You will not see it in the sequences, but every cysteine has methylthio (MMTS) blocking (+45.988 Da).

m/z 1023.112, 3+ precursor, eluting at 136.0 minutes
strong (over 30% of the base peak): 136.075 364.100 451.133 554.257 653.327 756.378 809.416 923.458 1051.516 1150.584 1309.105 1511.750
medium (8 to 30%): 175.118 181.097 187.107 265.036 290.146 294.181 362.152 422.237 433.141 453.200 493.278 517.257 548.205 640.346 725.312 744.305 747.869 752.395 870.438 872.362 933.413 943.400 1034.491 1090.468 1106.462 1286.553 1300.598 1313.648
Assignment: CDVSPPVQAFTECSPTYVQNGVVTYDR
Posterior probability: 0.99
Runners-up: none
PTMs: only the fixed ones
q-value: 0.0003
From protein: Sushi domain-containing protein (HPBE_LOCUS2544, A0A183F8Q1)
Residues: 76-102
Protein's organism: Heligmosomoides polygyrus
Order not fixed by the main ion series: C1-V3, P5-V7, T11-S14, P15-T16, T24-Y25
Annotated peaks: 136.075 is Y immonium | 175.118 is y1 | 187.107 is internal-VS | 290.146 is y2 | 294.181 is internal-PPV | 364.100 is b3 | 422.237 is internal-PPVQ | 451.133 is b4 | 493.278 is internal-PPVQA | 517.257 is y9-H2O^2 | 554.257 is y4 | 640.346 is internal-PPVQAF | 653.327 is y5 | 744.305 is b7 | 747.869 is y13-NH3^2 | 752.395 is y6 | 756.378 is y13^2 | 809.416 is y7 | 872.362 is b8 | 923.458 is y8 | 943.400 is b9 | 1034.491 is y9-NH3 | 1051.516 is y9 | 1090.468 is b10 | 1150.584 is y10 | 1300.598 is y23-NH3^2 | 1309.105 is y23^2 | 1313.648 is y11 | 1511.750 is y13

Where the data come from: Organism: Heligmosomoides polygyrus bakeri. Experimental condition: material: excretory-secretory products; time: L4 stage (6 days post infection). Proteolysis was carried out with trypsin. Acquired on LTQ Orbitrap Elite.